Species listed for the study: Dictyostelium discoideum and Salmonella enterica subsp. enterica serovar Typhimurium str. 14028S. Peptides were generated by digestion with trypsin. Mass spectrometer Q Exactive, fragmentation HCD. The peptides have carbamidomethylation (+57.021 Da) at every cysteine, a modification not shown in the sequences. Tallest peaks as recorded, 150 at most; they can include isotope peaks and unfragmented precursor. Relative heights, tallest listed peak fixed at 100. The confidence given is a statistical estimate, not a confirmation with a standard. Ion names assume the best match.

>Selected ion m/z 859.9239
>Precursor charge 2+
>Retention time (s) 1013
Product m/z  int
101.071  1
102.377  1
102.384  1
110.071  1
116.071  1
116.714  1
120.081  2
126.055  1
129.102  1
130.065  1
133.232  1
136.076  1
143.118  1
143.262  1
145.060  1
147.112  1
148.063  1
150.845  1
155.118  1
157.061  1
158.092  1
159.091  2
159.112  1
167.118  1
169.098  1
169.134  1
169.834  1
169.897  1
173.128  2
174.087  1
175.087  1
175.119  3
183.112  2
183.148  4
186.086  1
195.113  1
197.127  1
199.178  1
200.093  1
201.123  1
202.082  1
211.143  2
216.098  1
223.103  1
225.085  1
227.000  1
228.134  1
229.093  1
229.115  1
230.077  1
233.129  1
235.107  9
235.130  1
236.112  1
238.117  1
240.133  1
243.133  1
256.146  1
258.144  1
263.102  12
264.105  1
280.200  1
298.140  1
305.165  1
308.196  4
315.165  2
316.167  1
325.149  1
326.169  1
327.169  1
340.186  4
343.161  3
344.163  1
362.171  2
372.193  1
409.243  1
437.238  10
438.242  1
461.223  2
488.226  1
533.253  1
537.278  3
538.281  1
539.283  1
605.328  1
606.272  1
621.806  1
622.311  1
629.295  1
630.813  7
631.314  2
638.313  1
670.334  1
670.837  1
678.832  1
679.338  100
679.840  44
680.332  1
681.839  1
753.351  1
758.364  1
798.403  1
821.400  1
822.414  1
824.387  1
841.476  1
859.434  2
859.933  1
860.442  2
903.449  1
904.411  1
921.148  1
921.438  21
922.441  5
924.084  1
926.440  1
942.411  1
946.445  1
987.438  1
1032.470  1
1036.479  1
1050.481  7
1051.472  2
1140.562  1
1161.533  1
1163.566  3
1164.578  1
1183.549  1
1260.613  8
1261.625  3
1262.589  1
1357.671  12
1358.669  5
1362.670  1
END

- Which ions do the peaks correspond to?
  101.071 Q immonium, 120.081 F immonium, 158.092 y1-NH3, 167.118 internal-PP-CO, 169.098 internal-PA, 169.134 internal-VP-CO, 175.119 y1, 183.148 internal-PI-CO, 195.113 internal-PP, 197.127 internal-VP, 211.143 internal-PI, 216.098 internal-SQ, 235.107 a2, 236.112 a2 13C, 243.133 internal-IE, 263.102 b2, 264.105 b2 13C, 298.140 internal-EPA, 308.196 internal-PPI, 340.186 internal-PIE, 362.171 b3, 437.238 internal-PPIE, 438.242 internal-PPIE 13C, 461.223 y8^2+, 537.278 y4, 538.281 y4 13C, 605.328 internal-PPIEPA, 621.806 y11-H2O^2+, 622.311 y11-H2O^2+ 13C, 630.813 y11^2+, 631.314 y11^2+ 13C, 670.334 y12-H2O^2+, 670.837 y12-H2O^2+ 13C, 679.338 y12^2+, 679.840 y12^2+ 13C, 753.351 y6, 798.403 b7, 824.387 y7, 904.411 y8-NH3, 921.438 y8, 922.441 y8 13C, 1032.470 y9-H2O, 1050.481 y9, 1163.566 y10, 1164.578 y10 13C, 1260.613 y11, 1261.625 y11 13C, 1357.671 y12, 1358.669 y12 13C

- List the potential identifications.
  - DFVPPIEPASESQFR: very high

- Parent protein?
  Nck-associated protein 1 homolog (napA, Q869Q3, Dictyostelium discoideum), residues 654 to 668.

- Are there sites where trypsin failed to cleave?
  No site was missed.

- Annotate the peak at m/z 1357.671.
  m/z 1357.671 is labelled y12, which refers to the last 12 residues (PPIEPASESQFR), charge 1+.